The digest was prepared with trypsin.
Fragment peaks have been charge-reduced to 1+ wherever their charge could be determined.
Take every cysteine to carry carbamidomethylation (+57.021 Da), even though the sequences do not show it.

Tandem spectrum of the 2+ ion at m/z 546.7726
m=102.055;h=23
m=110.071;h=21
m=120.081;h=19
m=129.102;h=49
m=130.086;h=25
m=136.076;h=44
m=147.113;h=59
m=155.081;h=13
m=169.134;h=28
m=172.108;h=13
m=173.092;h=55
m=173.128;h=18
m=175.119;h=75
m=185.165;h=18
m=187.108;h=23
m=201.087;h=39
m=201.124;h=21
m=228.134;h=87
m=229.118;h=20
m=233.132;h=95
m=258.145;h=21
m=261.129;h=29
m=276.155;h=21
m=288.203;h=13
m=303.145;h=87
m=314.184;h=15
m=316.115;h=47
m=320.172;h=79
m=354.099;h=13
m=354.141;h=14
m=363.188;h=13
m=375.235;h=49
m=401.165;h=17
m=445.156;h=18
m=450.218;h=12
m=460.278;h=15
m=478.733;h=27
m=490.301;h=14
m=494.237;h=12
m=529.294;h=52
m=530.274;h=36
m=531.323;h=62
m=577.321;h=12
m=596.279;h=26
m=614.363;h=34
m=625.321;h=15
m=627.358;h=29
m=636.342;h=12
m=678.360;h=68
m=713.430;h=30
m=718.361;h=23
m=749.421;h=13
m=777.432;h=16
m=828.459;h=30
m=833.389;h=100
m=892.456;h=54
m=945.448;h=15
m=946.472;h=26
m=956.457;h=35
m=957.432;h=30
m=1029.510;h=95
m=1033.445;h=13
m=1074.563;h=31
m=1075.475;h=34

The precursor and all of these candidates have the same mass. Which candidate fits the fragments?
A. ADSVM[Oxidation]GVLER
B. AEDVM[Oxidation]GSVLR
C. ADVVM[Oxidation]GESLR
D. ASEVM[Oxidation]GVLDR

Option B, AEDVM[Oxidation]GSVLR. Series b and y, matched ions: 1 for A, 8 for B, 3 for C and 1 for D.

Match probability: 99%
Ions assigned: Imm-E = 102.055 | a2 = 173.092 | y1 = 175.119 | b2 = 201.087 | y2 = 288.203 | b3 = 316.115 | y5 = 531.323 | y6-CH4SO = 614.363 | y6 = 678.360 | y7-CH4SO = 713.430 | y7 = 777.432 | y8-CH4SO = 828.459 | y8 = 892.456